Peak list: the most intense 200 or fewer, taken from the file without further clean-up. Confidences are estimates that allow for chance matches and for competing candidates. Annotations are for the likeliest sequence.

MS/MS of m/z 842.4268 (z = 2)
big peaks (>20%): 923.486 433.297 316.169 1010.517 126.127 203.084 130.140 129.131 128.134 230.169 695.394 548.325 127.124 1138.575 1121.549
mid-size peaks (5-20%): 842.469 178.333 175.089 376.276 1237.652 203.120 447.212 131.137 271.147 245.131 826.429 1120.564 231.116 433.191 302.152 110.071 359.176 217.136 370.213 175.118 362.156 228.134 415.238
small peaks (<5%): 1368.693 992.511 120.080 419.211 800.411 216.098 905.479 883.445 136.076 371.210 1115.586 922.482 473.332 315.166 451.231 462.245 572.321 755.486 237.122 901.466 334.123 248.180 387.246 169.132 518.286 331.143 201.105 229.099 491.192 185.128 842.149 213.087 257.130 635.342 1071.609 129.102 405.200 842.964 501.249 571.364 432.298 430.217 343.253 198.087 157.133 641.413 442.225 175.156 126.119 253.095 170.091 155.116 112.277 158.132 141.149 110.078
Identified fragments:
376.276: y1
433.297: y2
548.325: y3
695.394: y4
826.429: y5
923.486: y6
462.245: y6++
1010.517: y7
1138.575: y8
1237.652: y9
1368.693: y10
203.084: b2
316.169: b3
447.212: b4
905.479: y6-H2O
992.511: y7-H2O
1120.564: y8-H2O
1121.549: y8-NH3
175.089: a2
419.211: a4
157.133: int. AI-CO
185.128: int. AI
198.087: int. QS-H2O
201.105: int. PM-CO
203.120: int. MV-CO
216.098: int. QS
217.136: int. IM-CO
228.134: int. VQ
229.099: int. PM
231.116: int. MV
245.131: int. IM
315.166: int. VQS
359.176: int. MVQ
415.238: int. AIMV
120.080: Imm-F
230.169: cleaved tag
126.119: reporter
126.127: reporter
127.124: reporter
128.134: reporter
129.131: reporter
130.140: reporter
131.137: reporter
Rank 1: MAIMVQSPMFDGK[TMT6plex]
Est. probability: 99%
Mods: a TMT 6/10/11-plex tag on K13 | Formula: C71[13C]4H123N16[15N]O20S3 | Calculated mass: 1682.8397 Da | Share of listed intensity explained: 79% | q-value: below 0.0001 | Source protein: Poly [ADP-ribose] polymerase 1 (PARP1, P09874) | Position in protein: 35-47 | Residues the ladder does not order: M1-A2

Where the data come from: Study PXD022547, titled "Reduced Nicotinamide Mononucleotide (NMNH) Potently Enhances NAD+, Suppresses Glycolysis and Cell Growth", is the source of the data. The sample comes from Homo sapiens. The sample: material: cultured cells. Protein cleavage by trypsin. Instrument = Orbitrap Fusion Lumos; fragmentation = HCD.